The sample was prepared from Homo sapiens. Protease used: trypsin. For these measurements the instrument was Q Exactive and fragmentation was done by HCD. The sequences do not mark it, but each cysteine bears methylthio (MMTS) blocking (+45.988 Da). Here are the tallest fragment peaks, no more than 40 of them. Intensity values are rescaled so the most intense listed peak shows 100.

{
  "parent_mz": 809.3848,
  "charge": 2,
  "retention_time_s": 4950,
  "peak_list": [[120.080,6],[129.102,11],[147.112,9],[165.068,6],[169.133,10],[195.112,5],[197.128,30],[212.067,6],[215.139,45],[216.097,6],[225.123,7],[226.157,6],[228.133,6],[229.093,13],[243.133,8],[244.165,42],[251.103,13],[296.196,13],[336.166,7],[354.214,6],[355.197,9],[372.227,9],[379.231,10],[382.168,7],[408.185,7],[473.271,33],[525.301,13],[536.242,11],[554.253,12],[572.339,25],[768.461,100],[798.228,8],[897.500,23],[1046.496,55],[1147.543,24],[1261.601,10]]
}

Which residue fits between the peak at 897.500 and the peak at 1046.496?
The gap comes to 148.996. The residue that fits is cysteine (C) with methylthio (MMTS) blocking, residue mass 148.997.

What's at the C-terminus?
It is lysine (K).

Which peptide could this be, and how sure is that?
* ELNNTCEPVVTQPK (0.99)

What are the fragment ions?
129.102 y1-H2O, 147.112 y1, 169.133 internal PV-CO, 197.128 internal PV, 215.139 a2, 216.097 internal NT, 225.123 b2-H2O, 228.133 internal LN, 229.093 internal NN, 243.133 b2, 244.165 y2, 296.196 internal PVV, 354.214 y3-H2O, 355.197 y3-NH3, 372.227 y3, 473.271 y4, 525.301 internal PVVTQ, 554.253 b5-H2O, 572.339 y5, 768.461 y7, 897.500 y8, 1046.496 y9, 1147.543 y10

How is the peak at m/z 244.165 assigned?
That peak, m/z 244.165, is y2: the last 2 residues (PK), charge 1+.